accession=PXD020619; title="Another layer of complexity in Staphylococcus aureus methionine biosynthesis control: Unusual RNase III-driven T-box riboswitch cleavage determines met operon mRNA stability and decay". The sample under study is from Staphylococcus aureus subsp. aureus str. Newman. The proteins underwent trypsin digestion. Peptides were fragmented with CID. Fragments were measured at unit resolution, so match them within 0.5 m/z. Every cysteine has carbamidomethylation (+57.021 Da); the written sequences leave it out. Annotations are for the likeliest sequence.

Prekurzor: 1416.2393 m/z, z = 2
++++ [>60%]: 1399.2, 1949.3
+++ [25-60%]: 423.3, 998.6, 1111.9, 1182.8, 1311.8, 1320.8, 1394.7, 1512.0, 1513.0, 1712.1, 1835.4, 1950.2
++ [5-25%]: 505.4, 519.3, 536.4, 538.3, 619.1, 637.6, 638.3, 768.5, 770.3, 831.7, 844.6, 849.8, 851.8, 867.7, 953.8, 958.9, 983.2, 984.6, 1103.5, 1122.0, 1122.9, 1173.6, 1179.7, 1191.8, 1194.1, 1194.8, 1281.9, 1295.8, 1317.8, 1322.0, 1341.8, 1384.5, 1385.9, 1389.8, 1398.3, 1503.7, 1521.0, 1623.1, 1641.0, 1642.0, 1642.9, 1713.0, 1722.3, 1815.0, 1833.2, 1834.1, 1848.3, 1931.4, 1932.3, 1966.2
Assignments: y4 (423.3); y5 (536.4); y6 (637.6); y8 (867.7); y9 (998.6); y10 (1111.9); y11 (1182.8); y12 (1311.8); y14 (1512.0); y15 (1641.0); y16 (1712.1); y17 (1848.3); y18 (1949.3); b7 (768.5); b9 (984.6); b11 (1191.8); b12 (1320.8); b14 (1521.0); b17 (1834.1); b18^2 (983.2); y15-H2O (1623.1); b5-H2O (538.3); b12 13C (1322.0); y14 13C (1513.0); y15 13C (1642.0); y16 13C (1713.0); y18 13C (1950.2)
Proposed sequence: EIANQVLDTK(+8)AETVEALMETTLPNGK(+8)
Reliability: 99%
Lower-ranked matches: n/a
Mass error: +1.3 ppm; Share of listed intensity explained: 54%; Cleavages seen: 14 of 25; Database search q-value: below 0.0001